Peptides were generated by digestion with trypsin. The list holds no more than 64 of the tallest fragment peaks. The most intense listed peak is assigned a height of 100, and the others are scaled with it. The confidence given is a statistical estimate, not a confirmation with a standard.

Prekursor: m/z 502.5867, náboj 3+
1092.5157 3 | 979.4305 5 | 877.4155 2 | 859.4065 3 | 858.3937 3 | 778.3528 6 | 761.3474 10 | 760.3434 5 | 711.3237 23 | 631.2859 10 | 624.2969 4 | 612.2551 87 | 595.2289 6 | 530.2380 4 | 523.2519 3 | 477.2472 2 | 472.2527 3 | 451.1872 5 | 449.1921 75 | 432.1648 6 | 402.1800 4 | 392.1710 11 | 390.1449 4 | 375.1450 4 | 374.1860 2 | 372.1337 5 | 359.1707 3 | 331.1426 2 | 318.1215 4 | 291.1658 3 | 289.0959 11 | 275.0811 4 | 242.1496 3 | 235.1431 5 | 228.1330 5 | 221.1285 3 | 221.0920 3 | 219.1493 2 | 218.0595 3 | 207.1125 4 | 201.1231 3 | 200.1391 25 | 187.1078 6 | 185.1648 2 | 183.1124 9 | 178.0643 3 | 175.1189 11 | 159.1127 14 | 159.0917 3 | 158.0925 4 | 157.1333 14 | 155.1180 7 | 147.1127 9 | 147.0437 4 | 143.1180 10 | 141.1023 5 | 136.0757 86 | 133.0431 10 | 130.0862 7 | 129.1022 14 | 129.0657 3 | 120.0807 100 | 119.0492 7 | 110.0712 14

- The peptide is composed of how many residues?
  It has 13 residues.

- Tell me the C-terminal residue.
  The residue is lysine (K).

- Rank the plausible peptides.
  NISVISMHTNFDK
Certainty: very high

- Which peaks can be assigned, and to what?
  immonium H = 110.0712 | immonium F = 120.0807 | y1-H2O = 129.1022 | y1-NH3 = 130.0862 | y1 = 147.1127 | a2 = 200.1391 | b2 = 228.1330 | y4 = 523.2519 | y5 = 624.2969 | y6 = 761.3474 | y8 = 979.4305 | y9 = 1092.5157

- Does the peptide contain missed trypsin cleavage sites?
  Missed sites: 0.

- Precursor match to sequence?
  m/z (calc) = 502.5854; error = +2.6 ppm.